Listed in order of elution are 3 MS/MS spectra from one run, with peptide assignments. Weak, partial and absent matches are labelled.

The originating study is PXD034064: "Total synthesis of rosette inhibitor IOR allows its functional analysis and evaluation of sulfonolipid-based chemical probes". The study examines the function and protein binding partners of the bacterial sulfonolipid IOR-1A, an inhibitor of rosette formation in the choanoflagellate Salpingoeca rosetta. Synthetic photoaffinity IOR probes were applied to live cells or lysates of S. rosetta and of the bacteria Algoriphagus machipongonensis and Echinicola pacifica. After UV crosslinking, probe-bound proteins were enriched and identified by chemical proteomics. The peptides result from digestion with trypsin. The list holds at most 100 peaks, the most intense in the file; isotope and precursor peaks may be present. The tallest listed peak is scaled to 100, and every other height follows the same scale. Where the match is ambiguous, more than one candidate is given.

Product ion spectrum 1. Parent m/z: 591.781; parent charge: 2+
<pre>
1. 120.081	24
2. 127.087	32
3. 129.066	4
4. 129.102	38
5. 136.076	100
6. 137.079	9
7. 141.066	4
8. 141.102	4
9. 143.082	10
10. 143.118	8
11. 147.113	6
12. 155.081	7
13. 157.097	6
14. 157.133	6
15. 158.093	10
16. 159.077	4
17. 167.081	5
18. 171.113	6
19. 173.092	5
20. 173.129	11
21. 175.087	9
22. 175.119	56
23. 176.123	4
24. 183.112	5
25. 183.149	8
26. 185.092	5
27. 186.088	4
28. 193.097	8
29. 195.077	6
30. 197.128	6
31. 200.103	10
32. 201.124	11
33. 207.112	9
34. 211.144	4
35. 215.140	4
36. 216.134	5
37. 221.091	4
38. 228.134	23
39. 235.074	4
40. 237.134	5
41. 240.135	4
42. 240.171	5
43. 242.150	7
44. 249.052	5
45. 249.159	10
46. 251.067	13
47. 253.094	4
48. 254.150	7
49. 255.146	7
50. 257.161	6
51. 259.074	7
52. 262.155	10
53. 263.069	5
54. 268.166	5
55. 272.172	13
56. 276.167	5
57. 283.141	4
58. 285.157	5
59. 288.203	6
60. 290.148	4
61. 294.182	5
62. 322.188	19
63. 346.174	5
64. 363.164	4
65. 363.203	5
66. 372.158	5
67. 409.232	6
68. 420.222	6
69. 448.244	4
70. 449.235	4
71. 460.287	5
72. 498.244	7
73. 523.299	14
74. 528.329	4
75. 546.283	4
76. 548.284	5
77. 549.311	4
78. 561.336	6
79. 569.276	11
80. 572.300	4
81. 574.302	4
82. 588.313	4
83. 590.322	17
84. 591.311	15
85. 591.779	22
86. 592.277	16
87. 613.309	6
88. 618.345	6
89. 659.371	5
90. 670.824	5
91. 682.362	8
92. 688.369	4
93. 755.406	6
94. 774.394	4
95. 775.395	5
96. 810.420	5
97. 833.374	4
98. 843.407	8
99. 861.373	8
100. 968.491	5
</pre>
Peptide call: SRDEFPEFR 80%
Marked peaks:
- F immonium, 120.08
- y1-NH3, 158.09
- y1, 175.12
- y1+i, 176.12
- y2, 322.19
- y4, 548.28
- prec^2, 591.78
- prec^2+i, 592.28
- a7, 833.37
- b7, 861.37

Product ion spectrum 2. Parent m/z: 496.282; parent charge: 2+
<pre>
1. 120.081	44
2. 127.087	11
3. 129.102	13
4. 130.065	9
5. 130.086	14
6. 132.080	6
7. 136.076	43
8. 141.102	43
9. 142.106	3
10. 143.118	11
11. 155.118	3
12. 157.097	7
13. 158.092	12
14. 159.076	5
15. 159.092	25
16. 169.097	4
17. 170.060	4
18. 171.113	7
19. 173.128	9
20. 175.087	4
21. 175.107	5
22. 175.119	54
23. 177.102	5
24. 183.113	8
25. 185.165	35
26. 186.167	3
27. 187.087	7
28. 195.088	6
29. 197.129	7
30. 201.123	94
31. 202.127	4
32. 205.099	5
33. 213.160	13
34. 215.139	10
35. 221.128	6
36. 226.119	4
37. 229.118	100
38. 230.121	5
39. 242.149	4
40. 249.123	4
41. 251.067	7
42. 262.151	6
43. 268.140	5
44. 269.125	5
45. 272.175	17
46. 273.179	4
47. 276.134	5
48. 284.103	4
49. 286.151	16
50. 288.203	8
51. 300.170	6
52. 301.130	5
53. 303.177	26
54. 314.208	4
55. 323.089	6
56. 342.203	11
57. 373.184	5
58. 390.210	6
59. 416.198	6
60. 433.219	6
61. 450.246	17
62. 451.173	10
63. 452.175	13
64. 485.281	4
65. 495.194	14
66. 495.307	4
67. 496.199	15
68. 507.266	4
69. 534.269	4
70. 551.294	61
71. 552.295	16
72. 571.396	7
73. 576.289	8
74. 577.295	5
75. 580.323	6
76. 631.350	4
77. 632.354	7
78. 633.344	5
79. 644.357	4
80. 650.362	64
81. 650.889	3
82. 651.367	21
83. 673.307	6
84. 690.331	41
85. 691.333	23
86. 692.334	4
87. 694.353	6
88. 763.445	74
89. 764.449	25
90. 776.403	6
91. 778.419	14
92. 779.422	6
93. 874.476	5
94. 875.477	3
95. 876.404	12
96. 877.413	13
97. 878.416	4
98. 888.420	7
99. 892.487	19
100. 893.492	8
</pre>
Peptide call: VEIVTFQR 99%
Theoretical neutral mass: 990.5498 Da; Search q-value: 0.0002; Residues the ladder does not order: none
Marked peaks:
- F immonium, 120.08
- y1-NH3, 158.09
- y1, 175.12
- int IV-CO, 185.17
- int IV-CO+i, 186.17
- a2, 201.12
- a2+i, 202.13
- int IV, 213.16
- int TF-CO, 221.13
- b2, 229.12
- b2+i, 230.12
- int TF, 249.12
- int FQ, 276.13
- y2-NH3, 286.15
- y2, 303.18
- a3, 314.21
- b3, 342.20
- y3-NH3, 433.22
- y3, 450.25
- y4-NH3, 534.27
- y4, 551.29
- y4+i, 552.30
- y5-H2O, 632.35
- y5, 650.36
- y5+i, 651.37
- y6, 763.45
- y6+i, 764.45
- y7-H2O, 874.48
- y7-H2O+i, 875.48
- y7, 892.49
- y7+i, 893.49

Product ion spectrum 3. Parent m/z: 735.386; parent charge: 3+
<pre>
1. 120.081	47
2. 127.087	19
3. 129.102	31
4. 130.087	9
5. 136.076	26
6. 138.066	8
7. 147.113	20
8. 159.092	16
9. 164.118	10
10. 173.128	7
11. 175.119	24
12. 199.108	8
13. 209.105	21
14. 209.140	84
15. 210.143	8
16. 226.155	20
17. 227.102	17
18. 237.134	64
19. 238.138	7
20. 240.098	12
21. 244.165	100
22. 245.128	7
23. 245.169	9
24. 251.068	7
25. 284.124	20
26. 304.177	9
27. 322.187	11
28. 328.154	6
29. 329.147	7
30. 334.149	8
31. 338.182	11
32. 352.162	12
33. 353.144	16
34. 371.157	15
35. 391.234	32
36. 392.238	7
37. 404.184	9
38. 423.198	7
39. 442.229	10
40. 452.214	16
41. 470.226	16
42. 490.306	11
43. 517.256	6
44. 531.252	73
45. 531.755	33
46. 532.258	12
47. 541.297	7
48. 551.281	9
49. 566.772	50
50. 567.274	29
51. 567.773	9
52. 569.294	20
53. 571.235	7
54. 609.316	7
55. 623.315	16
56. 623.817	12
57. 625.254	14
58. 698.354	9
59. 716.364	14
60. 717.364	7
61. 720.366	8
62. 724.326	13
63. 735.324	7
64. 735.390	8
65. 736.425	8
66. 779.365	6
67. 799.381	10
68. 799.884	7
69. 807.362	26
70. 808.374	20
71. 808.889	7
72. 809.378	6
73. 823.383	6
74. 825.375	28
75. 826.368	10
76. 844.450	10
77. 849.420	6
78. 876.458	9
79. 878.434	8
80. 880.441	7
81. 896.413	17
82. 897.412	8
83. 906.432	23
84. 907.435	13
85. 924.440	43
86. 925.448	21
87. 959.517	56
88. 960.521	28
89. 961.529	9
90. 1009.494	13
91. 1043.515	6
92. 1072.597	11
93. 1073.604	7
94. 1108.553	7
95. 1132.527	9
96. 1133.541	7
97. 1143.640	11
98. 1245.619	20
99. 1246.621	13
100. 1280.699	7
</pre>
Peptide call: HVDASDVTVHAIPEGSVVFPK 99%
Theoretical neutral mass: 2203.1273 Da; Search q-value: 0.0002; Residues the ladder does not order: H1-V2, S5-D6, P13-V17
Marked peaks:
- F immonium, 120.08
- y1-H2O, 129.10
- y1-NH3, 130.09
- y1, 147.11
- int PE-CO, 199.11
- int HA, 209.11
- a2, 209.14
- a2+i, 210.14
- y2-H2O, 226.16
- int PE, 227.10
- b2, 237.13
- b2+i, 238.14
- y2, 244.17
- int FP, 245.13
- y2+i, 245.17
- int PEG, 284.12
- int HAI, 322.19
- b3-H2O, 334.15
- int TVH, 338.18
- b3, 352.16
- int PEGS, 371.16
- y3, 391.23
- y3+i, 392.24
- b8-H2O^2, 404.18
- b4, 423.20
- int PEGSV, 470.23
- y4, 490.31
- b10^2, 531.25
- b10^2+i, 531.76
- b10^2+2i, 532.26
- b11^2, 566.77
- b11^2+i, 567.27
- b11^2+2i, 567.77
- int PEGSVV, 569.29
- b12^2, 623.32
- b12^2+i, 623.82
- b6, 625.25
- b7, 724.33
- b16-H2O^2, 799.38
- b16-H2O^2+i, 799.88
- b8-H2O, 807.36
- b8, 825.38
- y8-H2O, 844.45
- b9-H2O, 906.43
- b9-H2O+i, 907.44
- b9, 924.44
- b9+i, 925.45
- y9, 959.52
- y9+i, 960.52
- y9+2i, 961.53
- y10, 1072.60
- y10+i, 1073.60
- b11, 1132.53
- y11, 1143.64
- b12, 1245.62
- b12+i, 1246.62
- y12, 1280.70